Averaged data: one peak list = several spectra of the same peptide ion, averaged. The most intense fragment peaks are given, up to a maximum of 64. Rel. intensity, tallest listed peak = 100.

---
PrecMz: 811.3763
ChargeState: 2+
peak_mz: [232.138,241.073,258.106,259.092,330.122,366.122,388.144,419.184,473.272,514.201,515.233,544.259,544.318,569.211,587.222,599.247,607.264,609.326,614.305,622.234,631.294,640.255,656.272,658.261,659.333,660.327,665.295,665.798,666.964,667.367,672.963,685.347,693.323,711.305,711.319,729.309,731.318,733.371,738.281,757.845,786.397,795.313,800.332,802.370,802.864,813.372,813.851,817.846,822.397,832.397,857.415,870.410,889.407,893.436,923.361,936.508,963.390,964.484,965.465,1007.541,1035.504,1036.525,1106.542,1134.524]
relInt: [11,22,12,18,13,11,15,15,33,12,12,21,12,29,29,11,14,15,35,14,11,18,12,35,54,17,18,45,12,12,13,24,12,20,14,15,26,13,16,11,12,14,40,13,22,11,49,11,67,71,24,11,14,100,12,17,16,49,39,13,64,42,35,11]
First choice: EEEQAAAAYN(+0.98)ALQGR, probability 98%
Calculated mass: 1620.7380 Da; Matched intensity: 47%; Backbone bonds with an ion: 10 of 14; Residues the ladder does not order: E3-Q4, L12-Q13, G14-R15
Fragment assignments:
* 232.138 = y2
* 241.073 = b2-18
* 258.106 = internal EQ
* 259.092 = b2
* 473.272 = y4
* 544.318 = y5
* 569.211 = b5-18
* 587.222 = b5
* 640.255 = b6-18
* 658.261 = b6
* 659.333 = y6
* 660.327 = y6 isotope
* 729.309 = b7
* 800.332 = b8
* 802.370 = precursor-18^2+
* 802.864 = precursor-17^2+
* 822.397 = y7
* 893.436 = y8
* 963.390 = b9
* 964.484 = y9
* 1035.504 = y10
* 1106.542 = y11

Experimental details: Sample from Zea mays. Precursors were fragmented using CID.